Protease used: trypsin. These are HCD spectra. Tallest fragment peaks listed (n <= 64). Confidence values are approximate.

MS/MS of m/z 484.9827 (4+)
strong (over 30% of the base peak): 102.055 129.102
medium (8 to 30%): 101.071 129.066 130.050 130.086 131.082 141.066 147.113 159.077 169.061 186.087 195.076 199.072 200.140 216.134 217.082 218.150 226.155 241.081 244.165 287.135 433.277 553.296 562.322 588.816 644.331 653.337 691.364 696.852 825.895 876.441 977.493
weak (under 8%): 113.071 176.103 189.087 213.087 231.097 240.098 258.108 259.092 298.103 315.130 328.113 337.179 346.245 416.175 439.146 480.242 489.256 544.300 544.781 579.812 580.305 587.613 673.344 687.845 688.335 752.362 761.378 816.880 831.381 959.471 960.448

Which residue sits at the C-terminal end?
K = lysine.

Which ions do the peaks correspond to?
y1 147.11 | y2 218.15 | y3 346.25 | y4 433.28 | y5 562.32 | y6 691.36 | y8 876.44 | y9 977.49 | y10^2+ 553.30 | y11^2+ 588.82 | y12^2+ 653.34 | y13^2+ 696.85 | y14^2+ 761.38 | y15^2+ 825.90 | b2 159.08 | b3 287.14 | b4 416.18 | y1-18 129.10 | y1-17 130.09 | y2-18 200.14 | y6-18^2+ 337.18 | y9-18 959.47 | y9-18^2+ 480.24 | y10-17^2+ 544.78 | y11-18^2+ 579.81 | y11-17^2+ 580.31 | y12-18^2+ 644.33 | y13-18^2+ 687.85 | y13-17^2+ 688.34 | y14-18^2+ 752.36 | b2-18 141.07 | a2 131.08 | int GQ 186.09 | int ES-28 189.09 | int ES-18 199.07 | int SK 216.13 | int ES 217.08 | int EE-28 231.10 | int QE-18 240.10 | int EE-18 241.08 | int QE 258.11 | int EE 259.09 | int GQE 315.13 | imm. Q 101.07 | imm. E 102.06

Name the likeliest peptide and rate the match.
TGQEESEAKTGQEESKAK
Reliability: almost certain, 99%

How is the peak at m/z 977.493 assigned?
m/z 977.493 represents y9, namely the last 9 residues (TGQEESKAK), charge 1+.

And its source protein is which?
Disintegrin and metalloproteinase domain-containing protein 30 (ADAM30, Q9UKF2), residues 748 to 765.

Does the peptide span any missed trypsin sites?
Uncut after K9 and K16; total 2.